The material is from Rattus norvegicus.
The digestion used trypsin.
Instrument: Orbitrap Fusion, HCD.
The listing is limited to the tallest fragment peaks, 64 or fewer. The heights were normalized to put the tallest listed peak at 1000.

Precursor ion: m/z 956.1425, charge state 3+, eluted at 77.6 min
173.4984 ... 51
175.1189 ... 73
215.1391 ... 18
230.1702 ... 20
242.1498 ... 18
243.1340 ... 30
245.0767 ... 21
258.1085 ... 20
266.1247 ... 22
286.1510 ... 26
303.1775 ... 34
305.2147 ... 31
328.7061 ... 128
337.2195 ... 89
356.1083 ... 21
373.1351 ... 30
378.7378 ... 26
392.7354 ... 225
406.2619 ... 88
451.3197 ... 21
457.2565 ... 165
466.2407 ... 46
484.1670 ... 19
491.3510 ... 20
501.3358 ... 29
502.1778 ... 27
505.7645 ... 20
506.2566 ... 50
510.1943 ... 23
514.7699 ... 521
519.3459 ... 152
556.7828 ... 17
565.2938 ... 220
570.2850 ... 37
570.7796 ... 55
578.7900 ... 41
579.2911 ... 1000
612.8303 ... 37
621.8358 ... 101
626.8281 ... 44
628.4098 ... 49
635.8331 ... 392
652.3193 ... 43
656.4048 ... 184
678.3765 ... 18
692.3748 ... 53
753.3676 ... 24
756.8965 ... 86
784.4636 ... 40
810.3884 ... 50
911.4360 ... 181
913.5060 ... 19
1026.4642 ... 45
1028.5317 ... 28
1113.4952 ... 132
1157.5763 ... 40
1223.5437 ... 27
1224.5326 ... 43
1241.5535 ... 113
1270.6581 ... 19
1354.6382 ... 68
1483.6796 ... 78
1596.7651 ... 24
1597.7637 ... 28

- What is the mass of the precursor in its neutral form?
  2865.406 Da, i.e. (m/z − 1.00728) × 3.

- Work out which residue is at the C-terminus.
  R, that is, arginine.

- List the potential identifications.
  [TMTpro]-TIHQEDELIEIQSDTGTWYQR 0.99

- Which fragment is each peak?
  175.12 -> y1, 215.14 -> int(EL-CO), 242.15 -> int(IQ), 243.13 -> int(EL), 245.08 -> int(ED), 258.11 -> int(QE), 266.12 -> int(HQ), 286.15 -> y2-NH3, 303.18 -> y2, 305.21 -> intact tag, 328.71 -> b3²⁺, 373.14 -> int(QED), 392.74 -> b4²⁺, 406.26 -> b1, 457.26 -> b5²⁺, 466.24 -> y3, 491.35 -> a2, 501.34 -> b2-H2O, 502.18 -> int(QEDE), 505.76 -> b6-H2O²⁺, 506.26 -> b6-NH3²⁺, 510.19 -> int(HQED), 514.77 -> b6²⁺, 519.35 -> b2, 570.29 -> b7-H2O²⁺, 570.78 -> b7-NH3²⁺, 579.29 -> b7²⁺, 626.83 -> b8-H2O²⁺, 628.41 -> a3, 635.83 -> b8²⁺, 652.32 -> y4, 656.40 -> b3, 692.37 -> b9²⁺, 753.37 -> y5, 756.90 -> b10²⁺, 784.46 -> b4, 810.39 -> y6, 911.44 -> y7, 913.51 -> b5, 1026.46 -> y8, 1028.53 -> b6, 1113.50 -> y9, 1157.58 -> b7, 1223.54 -> y10-H2O, 1224.53 -> y10-NH3, 1241.55 -> y10, 1270.66 -> b8, 1354.64 -> y11, 1483.68 -> y12, 1596.77 -> y13, 1597.76 -> y13+i